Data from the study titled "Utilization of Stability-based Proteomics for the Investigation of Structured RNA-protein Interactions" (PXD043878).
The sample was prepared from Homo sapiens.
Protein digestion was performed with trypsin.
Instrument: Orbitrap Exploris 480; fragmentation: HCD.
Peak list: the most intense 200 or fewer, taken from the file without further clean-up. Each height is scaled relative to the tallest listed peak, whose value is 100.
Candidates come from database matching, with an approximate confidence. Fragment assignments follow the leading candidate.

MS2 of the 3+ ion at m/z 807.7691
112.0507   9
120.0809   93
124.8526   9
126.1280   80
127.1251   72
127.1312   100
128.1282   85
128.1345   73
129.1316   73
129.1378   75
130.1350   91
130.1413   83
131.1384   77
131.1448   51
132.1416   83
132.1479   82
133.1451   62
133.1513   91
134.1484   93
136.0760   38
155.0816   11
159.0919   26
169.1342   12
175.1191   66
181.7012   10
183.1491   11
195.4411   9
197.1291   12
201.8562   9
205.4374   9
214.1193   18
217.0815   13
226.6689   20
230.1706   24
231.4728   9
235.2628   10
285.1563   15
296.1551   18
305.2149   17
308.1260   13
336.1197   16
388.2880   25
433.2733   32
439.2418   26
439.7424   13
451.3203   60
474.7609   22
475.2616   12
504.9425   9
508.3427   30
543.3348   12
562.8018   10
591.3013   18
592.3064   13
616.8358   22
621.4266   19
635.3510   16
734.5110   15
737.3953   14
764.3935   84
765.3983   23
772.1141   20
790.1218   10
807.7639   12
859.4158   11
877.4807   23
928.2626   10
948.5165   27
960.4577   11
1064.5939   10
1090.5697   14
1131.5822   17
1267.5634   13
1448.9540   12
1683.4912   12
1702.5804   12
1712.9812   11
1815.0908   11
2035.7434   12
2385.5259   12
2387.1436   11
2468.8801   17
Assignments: y1 +R (175.1191); y4 +MER (591.3013); y4²⁺ (296.1551); y9 (1090.5697); y13²⁺ (737.3953); b1 +[+304.2071]-Q (433.2733); b3 +MA (635.3510); b4 +E (764.3935); b5 +I (877.4807); b6 +A (948.5165); y7-NH3 (859.4158); y8-NH3 (960.4577); prec³⁺ (807.7639); int(AVN) (285.1563); intact tag (305.2149); reporter ion (126.1280); reporter ion (127.1251); reporter ion (127.1312); reporter ion (128.1282); reporter ion (128.1345); reporter ion (129.1316); reporter ion (129.1378); reporter ion (130.1350); reporter ion (130.1413); reporter ion (131.1384); reporter ion (131.1448); reporter ion (132.1416); reporter ion (132.1479); reporter ion (133.1451); reporter ion (133.1513); reporter ion (134.1484); y4 isotope (592.3064); b4 isotope (765.3983)
Call: [+304.2071]-QMAEIAVNAVLTVADMERR
Confidence: 90%
Monoisotopic mass: 2420.2840 Da
Error: +0.6 ppm
Protein's organism: Homo sapiens